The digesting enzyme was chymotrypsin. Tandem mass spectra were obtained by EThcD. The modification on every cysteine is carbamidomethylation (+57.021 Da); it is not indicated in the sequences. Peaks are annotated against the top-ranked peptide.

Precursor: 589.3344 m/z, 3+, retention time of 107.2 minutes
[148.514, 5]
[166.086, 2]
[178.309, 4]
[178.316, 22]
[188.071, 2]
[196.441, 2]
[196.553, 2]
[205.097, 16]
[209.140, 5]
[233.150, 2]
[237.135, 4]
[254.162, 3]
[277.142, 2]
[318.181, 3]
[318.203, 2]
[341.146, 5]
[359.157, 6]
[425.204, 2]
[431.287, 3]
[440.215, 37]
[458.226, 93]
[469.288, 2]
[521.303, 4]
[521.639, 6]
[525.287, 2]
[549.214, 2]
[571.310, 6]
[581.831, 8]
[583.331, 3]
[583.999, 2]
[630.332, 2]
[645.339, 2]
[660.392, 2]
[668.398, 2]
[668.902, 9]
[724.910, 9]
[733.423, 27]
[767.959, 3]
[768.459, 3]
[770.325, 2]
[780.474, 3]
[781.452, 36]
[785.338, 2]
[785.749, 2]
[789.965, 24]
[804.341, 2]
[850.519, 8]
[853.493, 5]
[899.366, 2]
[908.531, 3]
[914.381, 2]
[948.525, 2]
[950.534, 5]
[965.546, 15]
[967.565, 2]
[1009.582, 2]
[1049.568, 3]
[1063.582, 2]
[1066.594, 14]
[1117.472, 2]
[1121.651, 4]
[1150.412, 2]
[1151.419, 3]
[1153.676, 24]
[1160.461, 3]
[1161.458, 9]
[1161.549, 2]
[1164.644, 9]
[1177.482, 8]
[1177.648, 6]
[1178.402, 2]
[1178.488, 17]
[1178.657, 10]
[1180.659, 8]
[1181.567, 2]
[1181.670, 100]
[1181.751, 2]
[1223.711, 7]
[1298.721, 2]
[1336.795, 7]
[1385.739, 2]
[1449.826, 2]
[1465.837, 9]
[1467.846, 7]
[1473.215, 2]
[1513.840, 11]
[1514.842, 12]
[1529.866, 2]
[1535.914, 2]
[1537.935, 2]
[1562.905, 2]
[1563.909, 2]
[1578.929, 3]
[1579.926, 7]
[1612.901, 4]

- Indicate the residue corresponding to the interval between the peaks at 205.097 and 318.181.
  Taking the difference yields 113.084, in agreement with leucine or isoleucine (L/I), residue mass 113.084.

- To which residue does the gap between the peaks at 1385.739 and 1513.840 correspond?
  The gap amounts to 128.101; the matching residue is lysine (K) at residue mass 128.095.

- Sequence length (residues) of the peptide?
  Number of residues: 15.

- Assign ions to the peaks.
  781.452 [b14 2+] | 733.423 [c13 2+] | 789.965 [c14 2+] | 205.097 [y1] | 1514.842 [z13+H] | 1513.840 [z13] | 668.902 [c12 2+] | 1465.837 [c13] | 724.910 [b13 2+] | 1223.711 [c11] | 1336.795 [c12] | 209.140 [a2] | 1121.651 [c10-H] | 237.135 [b2] | 1612.901 [z14] | 254.162 [c2] | 583.331 [precursor-H2O 3+] | 908.531 [c8] | 780.474 [c7] | 318.181 [y2] | 1578.929 [c14] | 1009.582 [c9] | 660.392 [b12 2+] | 1529.866 [y13] | 1385.739 [z12] | 469.288 [c4] | 645.339 [z5] | 1298.721 [z11]

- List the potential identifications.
  HVKSLPTQTITIELW, 0.99

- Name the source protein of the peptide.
  Sushi domain-containing protein 2 (SUSD2, Q9UGT4), residues 183 to 197.

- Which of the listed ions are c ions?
  c2, c4, c7, c8, c9, c11, c12, c13 and c14.

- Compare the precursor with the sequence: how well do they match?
  Compared with the calculated m/z (589.3331), the error amounts to +2.2 ppm.

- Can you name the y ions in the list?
  y1, y2 and y13.